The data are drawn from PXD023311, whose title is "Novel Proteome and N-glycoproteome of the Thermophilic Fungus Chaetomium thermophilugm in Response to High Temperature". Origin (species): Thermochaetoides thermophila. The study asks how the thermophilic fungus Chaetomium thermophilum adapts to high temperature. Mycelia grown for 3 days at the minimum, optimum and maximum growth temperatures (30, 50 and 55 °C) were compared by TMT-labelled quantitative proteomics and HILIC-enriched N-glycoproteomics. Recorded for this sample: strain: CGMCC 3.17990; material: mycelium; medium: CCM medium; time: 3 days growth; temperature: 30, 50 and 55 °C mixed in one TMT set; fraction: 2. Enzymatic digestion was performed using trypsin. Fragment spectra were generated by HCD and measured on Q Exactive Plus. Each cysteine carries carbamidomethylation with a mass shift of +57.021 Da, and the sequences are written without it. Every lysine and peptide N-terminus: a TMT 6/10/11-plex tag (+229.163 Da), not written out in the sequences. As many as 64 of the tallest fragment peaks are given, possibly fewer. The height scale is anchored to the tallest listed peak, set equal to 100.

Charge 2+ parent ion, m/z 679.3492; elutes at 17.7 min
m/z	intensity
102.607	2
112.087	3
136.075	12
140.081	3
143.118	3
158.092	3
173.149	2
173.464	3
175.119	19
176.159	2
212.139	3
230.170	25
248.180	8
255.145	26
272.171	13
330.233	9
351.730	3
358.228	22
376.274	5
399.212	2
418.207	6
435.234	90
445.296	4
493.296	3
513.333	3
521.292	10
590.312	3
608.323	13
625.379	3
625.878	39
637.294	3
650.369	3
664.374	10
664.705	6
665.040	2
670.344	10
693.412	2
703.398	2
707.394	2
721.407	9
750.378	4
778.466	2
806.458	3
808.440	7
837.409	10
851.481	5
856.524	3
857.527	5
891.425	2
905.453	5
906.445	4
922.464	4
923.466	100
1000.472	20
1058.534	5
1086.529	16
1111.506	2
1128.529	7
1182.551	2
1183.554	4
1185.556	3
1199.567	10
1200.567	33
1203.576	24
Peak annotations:
ion	m/z
imm(R-17)	112.087
imm(Y)	136.075
y1-17	158.092
y1	175.119
tag ion	230.170
y2-17	255.145
y2	272.171
a1	330.233
b1	358.228
y3-17	418.207
y3	435.234
a2	493.296
b2	521.292
b3-18	590.312
b3	608.323
y5	637.294
parent-18(2+)	670.344
a4	693.412
b4-18	703.398
b4	721.407
y6	750.378
b5	808.440
y7	837.409
b6-18	905.453
b6-17	906.445
b6	923.466
y8	1000.472
a7	1058.534
b7	1086.529
Best hit: QYSLSDYPR, probability 99%
Formula: C58[13C]4H93N14[15N]O19 | Calculated mass: 1356.6877 Da | Taxon: Chaetomium thermophilum | Precursor neutral mass: 1356.684 Da